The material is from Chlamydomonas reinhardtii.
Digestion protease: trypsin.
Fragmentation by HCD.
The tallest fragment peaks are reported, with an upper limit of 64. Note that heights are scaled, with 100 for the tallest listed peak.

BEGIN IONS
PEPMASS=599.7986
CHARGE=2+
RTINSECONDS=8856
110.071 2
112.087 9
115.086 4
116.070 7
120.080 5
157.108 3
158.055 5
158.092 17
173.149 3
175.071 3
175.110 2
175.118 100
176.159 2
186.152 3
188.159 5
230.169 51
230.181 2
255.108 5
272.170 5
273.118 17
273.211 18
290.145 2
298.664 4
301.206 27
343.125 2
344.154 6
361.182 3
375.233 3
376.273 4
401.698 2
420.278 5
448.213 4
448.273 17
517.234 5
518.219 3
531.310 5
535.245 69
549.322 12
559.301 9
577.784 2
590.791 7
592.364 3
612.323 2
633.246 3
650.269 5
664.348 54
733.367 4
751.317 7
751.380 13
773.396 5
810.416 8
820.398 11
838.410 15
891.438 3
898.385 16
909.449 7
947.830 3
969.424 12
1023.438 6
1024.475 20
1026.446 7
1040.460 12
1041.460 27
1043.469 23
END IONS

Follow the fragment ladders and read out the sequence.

Precursor m/z = 599.7986, charge = 2+, neutral mass = 1197.583 Da.

y ions: C-terminus first, starting mass water plus a proton (19.018):
y1 175.118: +156.100 = R
y2 290.145: +115.027 = D
y3 361.182: +71.037 = A
y4 448.213: +87.031 = S
y5 535.245: +87.032 = S
y6 650.269: +115.024 = D
y7 751.317: +101.048 = T
y8 898.385: +147.068 = F
What remains between the final y ion and the whole peptide (MH+)? 300.20 = A with the terminal +229.16

b series, reading in from the N-terminus, initial value a proton (1.007):
b1 301.206: +300.199 = A with the terminal +229.16
b2 448.273: +147.067 = F
b3 549.322: +101.049 = T
b4 664.348: +115.026 = D
b5 751.380: +87.032 = S
b6 838.410: +87.030 = S
b7 909.449: +71.039 = A
b8 1024.475: +115.026 = D
Taking water and the last b ion from MH+ leaves 156.10 = R

The matched sequence, (tmt)-AFTDSSADR, has a theoretical mass of 1197.583 Da.

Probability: 0.99
Assignments:
112.087	immonium R-NH3
120.080	immonium F
157.108	y1-H2O+
158.092	y1-NH3+
175.071	internal-SS
175.118	y1+
230.169	intact tag
273.118	y2-NH3+
273.211	a1+
290.145	y2+
301.206	b1+
344.154	y3-NH3+
361.182	y3+
420.278	a2+
448.213	y4+
448.273	b2+
517.234	y5-H2O+
518.219	y5-NH3+
531.310	b3-H2O+
535.245	y5+
549.322	b3+
590.791	prec-H2O++
633.246	y6-NH3+
650.269	y6+
664.348	b4+
733.367	b5-H2O+
751.317	y7+
751.380	b5+
810.416	a6+
820.398	b6-H2O+
838.410	b6+
891.438	b7-H2O+
898.385	y8+
909.449	b7+
1024.475	b8+